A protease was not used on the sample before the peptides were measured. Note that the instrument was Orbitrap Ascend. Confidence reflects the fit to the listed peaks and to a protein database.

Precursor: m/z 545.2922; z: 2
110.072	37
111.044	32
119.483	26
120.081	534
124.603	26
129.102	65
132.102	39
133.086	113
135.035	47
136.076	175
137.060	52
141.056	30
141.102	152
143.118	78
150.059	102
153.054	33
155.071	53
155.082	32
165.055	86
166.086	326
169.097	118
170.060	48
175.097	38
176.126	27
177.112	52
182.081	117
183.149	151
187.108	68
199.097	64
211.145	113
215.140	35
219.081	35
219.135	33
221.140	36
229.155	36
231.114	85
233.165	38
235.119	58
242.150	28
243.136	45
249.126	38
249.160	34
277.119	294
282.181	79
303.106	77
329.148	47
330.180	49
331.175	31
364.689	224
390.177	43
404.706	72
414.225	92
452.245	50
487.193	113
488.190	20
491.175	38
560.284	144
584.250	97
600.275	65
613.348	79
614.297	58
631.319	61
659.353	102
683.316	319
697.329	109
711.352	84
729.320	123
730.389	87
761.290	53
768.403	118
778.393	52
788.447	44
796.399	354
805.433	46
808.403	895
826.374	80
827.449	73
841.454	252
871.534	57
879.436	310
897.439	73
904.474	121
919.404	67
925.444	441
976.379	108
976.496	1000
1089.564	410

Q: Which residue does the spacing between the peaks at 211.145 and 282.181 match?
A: Observed 71.036, residue mass 71.037, matched to alanine (A).

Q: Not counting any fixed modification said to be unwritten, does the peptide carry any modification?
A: Nope.

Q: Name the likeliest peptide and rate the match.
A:
* LPAPPHIDVM, high

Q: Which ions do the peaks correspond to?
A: 110.072: imm H | 150.059: y1 | 183.149: a2 | 211.145: b2 | 249.126: y2 | 282.181: b3 | 404.706: y7^2 | 560.284: int(PPHID) | 613.348: b6 | 614.297: y5 | 659.353: int(PPHIDV) | 711.352: y6 | 808.403: y7 | 841.454: b8 | 879.436: y8 | 976.496: y9

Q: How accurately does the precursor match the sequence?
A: The theoretical value, m/z 545.2917, yields a relative error of +0.9 ppm.